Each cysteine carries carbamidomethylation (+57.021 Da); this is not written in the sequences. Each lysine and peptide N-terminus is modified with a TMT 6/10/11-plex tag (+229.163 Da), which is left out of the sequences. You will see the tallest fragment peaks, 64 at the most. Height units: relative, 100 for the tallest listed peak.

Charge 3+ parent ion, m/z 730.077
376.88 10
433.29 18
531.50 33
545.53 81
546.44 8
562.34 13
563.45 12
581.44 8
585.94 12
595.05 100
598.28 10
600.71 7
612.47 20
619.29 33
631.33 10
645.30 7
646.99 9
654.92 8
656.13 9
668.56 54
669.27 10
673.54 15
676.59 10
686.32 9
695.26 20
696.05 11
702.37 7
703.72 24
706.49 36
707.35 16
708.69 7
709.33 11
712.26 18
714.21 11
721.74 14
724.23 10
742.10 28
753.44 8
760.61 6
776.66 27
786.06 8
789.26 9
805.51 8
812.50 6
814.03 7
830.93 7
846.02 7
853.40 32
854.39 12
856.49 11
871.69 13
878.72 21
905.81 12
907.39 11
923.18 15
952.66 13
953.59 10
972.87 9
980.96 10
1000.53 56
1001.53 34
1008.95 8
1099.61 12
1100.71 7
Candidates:
#1 IGIVPQDHVFFSGEGK (firm, 99%)
PTMs: only the fixed ones
Bonds covered: 10 of 15
From protein: Lactosylceramide 1,3-N-acetyl-beta-D-glucosaminyltransferase (B3GNT5, Q9BYG0)
Species: Homo sapiens
Precursor neutral mass: 2187.209 Da
Assigned peaks:
y2 433.29
b8^2+ 545.53
y3 562.34
b9^2+ 595.05
b4 612.47
y4 619.29
b10^2+ 668.56
y10^2+ 676.59
y5 706.49
y5 13C 707.35
parent-H2O^3+ 724.23
b11^2+ 742.10
b13^2+ 814.03
y6 853.40
y6 13C 854.39
b14^2+ 878.72
b7 952.66
b7 13C 953.59
y7 1000.53
y7 13C 1001.53
y8 1099.61
y8 13C 1100.71

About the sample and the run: The sample was taken from Homo sapiens. Sample conditions: fraction: 18. The protein sample was treated with trypsin for digestion. Precursors were fragmented using CID; instrument: Orbitrap Fusion Lumos. MS2 resolution: low (0.5 m/z tolerance).